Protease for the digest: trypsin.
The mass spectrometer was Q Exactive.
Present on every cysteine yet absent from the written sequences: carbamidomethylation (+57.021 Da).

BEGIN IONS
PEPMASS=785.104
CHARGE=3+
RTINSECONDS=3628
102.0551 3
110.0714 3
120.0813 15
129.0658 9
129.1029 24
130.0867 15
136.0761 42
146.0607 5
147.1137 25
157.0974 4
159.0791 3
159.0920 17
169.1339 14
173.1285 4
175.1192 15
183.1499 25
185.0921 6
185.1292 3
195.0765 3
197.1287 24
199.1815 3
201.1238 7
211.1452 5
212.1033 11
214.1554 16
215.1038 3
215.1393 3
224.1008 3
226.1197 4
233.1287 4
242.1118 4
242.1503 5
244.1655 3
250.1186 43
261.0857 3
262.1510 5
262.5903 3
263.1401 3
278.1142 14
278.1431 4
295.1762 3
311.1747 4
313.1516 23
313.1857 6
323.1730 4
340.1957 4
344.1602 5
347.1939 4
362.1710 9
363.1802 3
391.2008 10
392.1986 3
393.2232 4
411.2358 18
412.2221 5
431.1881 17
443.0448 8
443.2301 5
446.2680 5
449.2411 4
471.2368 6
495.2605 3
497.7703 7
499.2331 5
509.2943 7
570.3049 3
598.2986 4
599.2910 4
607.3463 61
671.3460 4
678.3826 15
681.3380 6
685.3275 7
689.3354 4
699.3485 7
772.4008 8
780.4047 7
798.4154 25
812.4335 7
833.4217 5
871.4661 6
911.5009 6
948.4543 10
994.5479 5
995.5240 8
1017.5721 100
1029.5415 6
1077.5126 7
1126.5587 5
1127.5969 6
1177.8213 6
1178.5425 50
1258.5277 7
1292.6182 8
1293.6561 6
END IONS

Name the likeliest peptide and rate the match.
VPSGAWSLITNPIPNKAPYTVK
How sure: almost certain

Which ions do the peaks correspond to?
1017.5721,y9
607.3463,y5
136.0761,Y immonium
183.1499,PI-CO internal
798.4154,b8
147.1137,y1
129.1029,y1-H2O
197.1287,b2
313.1516,TNP internal
411.2358,PNKA internal
159.0920,W immonium
130.0867,y1-NH3
678.3826,y6
169.1339,a2
212.1033,NP internal
362.1710,PYT internal
129.0658,GA internal
995.5240,b19-NH3++
685.3275,b7
201.1238,SL internal
509.2943,y9++
780.4047,b8-H2O
185.0921,PS internal
911.5009,b9
499.2331,PSGAW internal
412.2221,b5
211.1452,PI internal
344.1602,PYT-H2O internal
157.0974,PS-CO internal
598.2986,b6
340.1957,PNK internal
323.1730,b4-H2O
242.1118,PSG internal
173.1285,SL-CO internal
570.3049,a6
215.1393,IT internal
Probable second peptide in the scan: NYITEDLNSWTGR (2+), giving y1 175.1192, b2 278.1142, b3 391.2008, y7 833.4217, y8 948.4543, y10 1178.5425